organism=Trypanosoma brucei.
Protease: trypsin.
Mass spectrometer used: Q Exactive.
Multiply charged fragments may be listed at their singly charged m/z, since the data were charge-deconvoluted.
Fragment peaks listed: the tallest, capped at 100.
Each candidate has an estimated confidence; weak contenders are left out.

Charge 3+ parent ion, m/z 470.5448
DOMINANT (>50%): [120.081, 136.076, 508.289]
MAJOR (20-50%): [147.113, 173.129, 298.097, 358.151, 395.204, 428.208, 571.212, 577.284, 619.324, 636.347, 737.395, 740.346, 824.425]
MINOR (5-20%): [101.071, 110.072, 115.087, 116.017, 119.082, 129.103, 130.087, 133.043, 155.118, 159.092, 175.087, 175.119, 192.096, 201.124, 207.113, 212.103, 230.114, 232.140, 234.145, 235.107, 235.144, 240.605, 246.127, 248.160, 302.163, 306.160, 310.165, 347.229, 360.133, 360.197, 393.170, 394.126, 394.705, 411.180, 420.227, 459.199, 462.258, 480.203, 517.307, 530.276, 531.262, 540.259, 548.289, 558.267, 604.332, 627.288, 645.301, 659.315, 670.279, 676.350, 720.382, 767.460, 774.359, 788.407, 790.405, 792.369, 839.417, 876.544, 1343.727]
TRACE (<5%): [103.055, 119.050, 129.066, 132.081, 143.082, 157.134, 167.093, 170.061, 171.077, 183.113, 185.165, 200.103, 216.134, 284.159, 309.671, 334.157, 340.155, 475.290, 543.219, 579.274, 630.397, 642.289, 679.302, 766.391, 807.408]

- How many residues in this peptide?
  It contains 11 residues.

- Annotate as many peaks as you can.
  147.113 = y1, 234.145 = y2, 347.229 = y3, 462.258 = y4, 577.284 = y5, 740.346 = y6, 839.417 = y7, 298.097 = b2, 411.180 = b3, 571.212 = b4, 670.279 = b5, 129.103 = y1-H2O, 130.087 = y1-NH3, 216.134 = y2-H2O, 393.170 = b3-H2O, 543.219 = a4, 642.289 = a5, 394.126 = YDD internal, 110.072 = H immonium, 133.043 = C(cam) immonium, 136.076 = Y immonium

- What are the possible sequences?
  HC[Carbamidomethyl]LC[Carbamidomethyl]VYDDLSK (0.99)

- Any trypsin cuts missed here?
  Zero missed sites.

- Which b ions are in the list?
  b2, b3, b4 and b5.

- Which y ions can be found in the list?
  y1, y2, y3, y4, y5, y6 and y7.

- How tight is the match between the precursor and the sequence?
  Calculation gives m/z 470.5445, hence an error of +0.7 ppm.